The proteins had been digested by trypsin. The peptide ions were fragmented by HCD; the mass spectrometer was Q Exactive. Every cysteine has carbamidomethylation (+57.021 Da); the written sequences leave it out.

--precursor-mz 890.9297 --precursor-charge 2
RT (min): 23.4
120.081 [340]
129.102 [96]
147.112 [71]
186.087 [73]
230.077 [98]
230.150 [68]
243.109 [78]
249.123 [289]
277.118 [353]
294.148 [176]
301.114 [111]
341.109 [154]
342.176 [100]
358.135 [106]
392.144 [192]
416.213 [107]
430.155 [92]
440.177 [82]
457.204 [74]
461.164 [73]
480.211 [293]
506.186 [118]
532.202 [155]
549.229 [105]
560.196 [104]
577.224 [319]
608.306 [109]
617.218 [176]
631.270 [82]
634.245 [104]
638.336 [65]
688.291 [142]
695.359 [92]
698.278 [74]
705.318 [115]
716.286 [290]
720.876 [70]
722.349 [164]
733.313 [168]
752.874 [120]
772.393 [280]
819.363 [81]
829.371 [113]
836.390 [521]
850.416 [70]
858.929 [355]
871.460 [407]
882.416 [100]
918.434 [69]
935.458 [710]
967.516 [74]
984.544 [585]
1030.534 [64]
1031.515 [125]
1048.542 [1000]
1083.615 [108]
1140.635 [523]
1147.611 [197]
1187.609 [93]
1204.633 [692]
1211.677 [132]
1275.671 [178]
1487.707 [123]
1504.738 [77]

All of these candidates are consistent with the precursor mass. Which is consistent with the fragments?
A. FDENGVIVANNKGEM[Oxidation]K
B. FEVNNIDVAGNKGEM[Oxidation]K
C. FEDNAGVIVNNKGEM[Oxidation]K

C, that is, FEDNAGVIVNNKGEM[Oxidation]K.

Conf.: 0.99
Matched peaks:
120.081: imm F
129.102: y1-H2O
147.112: y1
186.087: int NA
230.077: int DN
230.150: y2-CH4SO
243.109: int NAG
249.123: a2
277.118: b2
294.148: y2
301.114: int DNA
342.176: int NAGV
358.135: int DNAG
392.144: b3
416.213: y4-CH4SO
430.155: int EDNA
480.211: y4
506.186: b4
549.229: a5
560.196: b5-NH3
577.224: b5
608.306: y5
617.218: b6-NH3
634.245: b6
638.336: y12²⁺
695.359: y13²⁺
705.318: y6-NH3
716.286: b7-NH3
720.876: y14-CH4SO²⁺
722.349: y6
733.313: b7
752.874: y14²⁺
772.393: y7-CH4SO
819.363: y7-NH3
829.371: b8-NH3
836.390: y7
858.929: precursor-CH4SO²⁺
871.460: y8-CH4SO
882.416: precursor-NH3²⁺
918.434: y8-NH3
935.458: y8
984.544: y9-CH4SO
1030.534: y9-H2O
1031.515: y9-NH3
1048.542: y9
1083.615: y10-CH4SO
1140.635: y11-CH4SO
1147.611: y10
1187.609: y11-NH3
1204.633: y11
1211.677: y12-CH4SO
1275.671: y12
1487.707: b14
1504.738: y14